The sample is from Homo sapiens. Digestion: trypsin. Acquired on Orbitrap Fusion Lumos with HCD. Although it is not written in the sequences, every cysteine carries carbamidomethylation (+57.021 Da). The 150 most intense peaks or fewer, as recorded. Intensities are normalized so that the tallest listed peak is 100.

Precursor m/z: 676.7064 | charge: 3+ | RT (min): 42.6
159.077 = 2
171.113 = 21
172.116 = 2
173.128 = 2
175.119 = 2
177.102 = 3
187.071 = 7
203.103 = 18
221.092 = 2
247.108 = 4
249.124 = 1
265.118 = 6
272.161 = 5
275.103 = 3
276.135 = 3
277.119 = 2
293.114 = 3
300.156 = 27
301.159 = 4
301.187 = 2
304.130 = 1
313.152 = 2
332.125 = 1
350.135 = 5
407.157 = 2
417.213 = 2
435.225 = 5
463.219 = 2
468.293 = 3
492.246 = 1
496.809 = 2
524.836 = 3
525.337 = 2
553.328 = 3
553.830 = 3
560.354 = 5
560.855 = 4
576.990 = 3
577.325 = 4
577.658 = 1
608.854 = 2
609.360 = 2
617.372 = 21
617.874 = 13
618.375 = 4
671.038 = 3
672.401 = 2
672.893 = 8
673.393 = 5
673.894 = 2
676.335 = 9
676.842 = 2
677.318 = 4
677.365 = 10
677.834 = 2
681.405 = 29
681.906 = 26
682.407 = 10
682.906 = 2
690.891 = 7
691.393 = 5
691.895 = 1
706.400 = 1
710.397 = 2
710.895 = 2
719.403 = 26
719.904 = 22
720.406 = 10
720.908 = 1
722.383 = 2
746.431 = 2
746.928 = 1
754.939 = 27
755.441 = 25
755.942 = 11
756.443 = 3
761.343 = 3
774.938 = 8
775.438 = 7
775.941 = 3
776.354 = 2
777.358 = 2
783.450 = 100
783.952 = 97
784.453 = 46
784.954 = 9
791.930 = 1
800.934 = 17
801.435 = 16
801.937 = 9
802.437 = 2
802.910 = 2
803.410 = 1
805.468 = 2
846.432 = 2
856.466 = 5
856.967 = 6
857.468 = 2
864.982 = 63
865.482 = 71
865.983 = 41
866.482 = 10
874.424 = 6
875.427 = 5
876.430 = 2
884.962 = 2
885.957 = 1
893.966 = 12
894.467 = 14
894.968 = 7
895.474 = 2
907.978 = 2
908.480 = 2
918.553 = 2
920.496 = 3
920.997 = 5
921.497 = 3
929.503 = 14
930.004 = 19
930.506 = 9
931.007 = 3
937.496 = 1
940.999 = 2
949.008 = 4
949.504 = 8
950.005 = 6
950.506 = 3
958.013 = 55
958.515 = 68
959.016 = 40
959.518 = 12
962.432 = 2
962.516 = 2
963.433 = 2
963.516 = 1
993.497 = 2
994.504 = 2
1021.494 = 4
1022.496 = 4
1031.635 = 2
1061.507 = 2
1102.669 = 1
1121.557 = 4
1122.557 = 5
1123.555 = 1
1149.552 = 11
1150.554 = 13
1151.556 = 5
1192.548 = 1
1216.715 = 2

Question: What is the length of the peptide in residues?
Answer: 17 residues.

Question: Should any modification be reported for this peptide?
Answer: No modification to report.

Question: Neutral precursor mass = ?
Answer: Taking the proton mass 1.00728 off the m/z and then multiplying by 3 gives 2027.097 Da.

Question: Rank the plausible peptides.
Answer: LGEYGFQNALIVRYTRK (very strong)

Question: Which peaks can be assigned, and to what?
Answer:
159.077: int(GE-CO)
171.113: b2
172.116: b2 M+1
187.071: int(GE)
221.092: int(YG)
247.108: int(YT-H2O)
265.118: int(YT)
272.161: a3
275.103: int(EY-H2O)
276.135: int(FQ)
293.114: int(EY)
300.156: b3
301.159: b3 M+1
332.125: int(GEY-H2O)
350.135: int(GEY)
407.157: int(GEYG)
435.225: a4
463.219: b4
468.293: y7++
524.836: y8++
525.337: y8++ M+1
560.354: y9++
560.855: y9++ M+1
576.990: y14+++
577.325: int(RYTR)
617.372: y10++
617.874: y10++ M+1
618.375: y10++ M+2
671.038: precursor-NH3+++
672.401: y11-H2O++
672.893: y11-NH3++
673.393: y11-NH3++ M+1
673.894: y11-NH3++ M+2
681.405: y11++
681.906: y11++ M+1
682.407: y11++ M+2
682.906: y11++ M+3
706.400: y5-NH3
746.431: y12-NH3++
746.928: y12-NH3++ M+1
754.939: y12++
755.441: y12++ M+1
755.942: y12++ M+2
756.443: y12++ M+3
774.938: y13-NH3++
775.438: y13-NH3++ M+1
775.941: y13-NH3++ M+2
783.450: y13++
783.952: y13++ M+1
784.453: y13++ M+2
784.954: y13++ M+3
805.468: y6-NH3
856.466: y14-NH3++
856.967: y14-NH3++ M+1
857.468: y14-NH3++ M+2
864.982: y14++
865.482: y14++ M+1
865.983: y14++ M+2
866.482: y14++ M+3
918.553: y7-NH3
920.496: y15-H2O++
920.997: y15-NH3++
921.497: y15-NH3++ M+1
929.503: y15++
930.004: y15++ M+1
930.506: y15++ M+2
931.007: y15++ M+3
949.008: y16-H2O++
949.504: y16-NH3++
950.005: y16-NH3++ M+1
950.506: y16-NH3++ M+2
958.013: y16++
958.515: y16++ M+1
959.016: y16++ M+2
959.518: y16++ M+3
962.432: b9-H2O
963.433: b9-H2O M+1
1031.635: y8-NH3
1102.669: y9-NH3
1216.715: y10-NH3